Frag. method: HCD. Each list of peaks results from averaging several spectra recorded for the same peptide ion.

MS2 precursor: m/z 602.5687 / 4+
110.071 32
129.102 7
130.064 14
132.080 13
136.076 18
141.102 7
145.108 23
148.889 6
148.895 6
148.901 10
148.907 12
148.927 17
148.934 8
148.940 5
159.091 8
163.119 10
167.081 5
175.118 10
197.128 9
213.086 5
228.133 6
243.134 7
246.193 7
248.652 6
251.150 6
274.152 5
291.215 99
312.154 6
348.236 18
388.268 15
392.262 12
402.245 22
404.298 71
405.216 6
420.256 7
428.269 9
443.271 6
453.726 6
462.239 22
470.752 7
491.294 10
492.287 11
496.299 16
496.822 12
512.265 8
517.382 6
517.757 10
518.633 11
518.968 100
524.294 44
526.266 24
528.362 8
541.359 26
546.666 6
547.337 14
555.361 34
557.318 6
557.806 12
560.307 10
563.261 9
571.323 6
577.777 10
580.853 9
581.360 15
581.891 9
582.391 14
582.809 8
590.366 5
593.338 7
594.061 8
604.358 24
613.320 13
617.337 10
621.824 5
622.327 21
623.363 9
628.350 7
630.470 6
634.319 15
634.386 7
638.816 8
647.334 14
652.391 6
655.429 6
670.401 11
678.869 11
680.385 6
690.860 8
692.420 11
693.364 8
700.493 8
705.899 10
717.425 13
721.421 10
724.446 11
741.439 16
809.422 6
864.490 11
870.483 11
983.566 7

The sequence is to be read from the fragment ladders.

Since the precursor at m/z 602.5687 has charge 4+, its neutral mass is 2406.246 Da.

Series: y; read from: C-terminus; start: water plus a proton (19.018):
y1 291.215: +272.197 = K(+144.10)
y2 404.298: +113.083 = L/I
y3 541.359: +137.061 = H
y4 670.401: +129.042 = E
y5 741.439: +71.038 = A
y6 870.483: +129.044 = E
y7 983.566: +113.083 = L/I
Delta mass, final y ion to intact peptide (MH+): 1423.69 = a gap, left open

b-ion series, N-terminus onward, starting at 1.007 (a proton):
b1 274.152: +273.145 = E with the terminal +144.10
b3 524.294: +250.142 = a gap that may be H + L/I (this step gives no order)
b4 623.363: +99.069 = V
b5 680.385: +57.022 = G
b6 809.422: +129.037 = E

From b 809.422, y 983.566 and the neutral mass: 615.27 = a gap, left open

So far the sequence reads (itraq4)-E[250.142]VGE[615.27]LEAEHLK(itraq4), with masses in place of the unread parts. Mass does not tell L from I, so L stands for either.

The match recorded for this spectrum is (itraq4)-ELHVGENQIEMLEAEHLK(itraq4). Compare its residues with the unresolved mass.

Gap 250.142 -> LH (250.143)
Gap 615.27 -> NQIEM (615.269)
Its calculated mass is 2406.246 Da, and the precursor gives 2406.246.

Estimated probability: 99%
Fragment matches: 291.215 -> y1, 404.298 -> y2, 541.359 -> y3, 670.401 -> y4, 741.439 -> y5, 870.483 -> y6, 983.566 -> y7, 492.287 -> y7++, 557.806 -> y8++, 622.327 -> y9++, 678.869 -> y10++, 274.152 -> b1, 524.294 -> b3, 623.363 -> b4, 680.385 -> b5, 809.422 -> b6, 405.216 -> b6++, 462.239 -> b7++, 526.266 -> b8++, 582.809 -> b9++, 647.334 -> b10++, 652.391 -> y4-H2O, 613.320 -> y9-H2O++, 453.726 -> b7-NH3++, 517.757 -> b8-NH3++, 638.816 -> b10-NH3++, 496.299 -> a3, 110.071 -> immonium H, 145.108 -> tag ion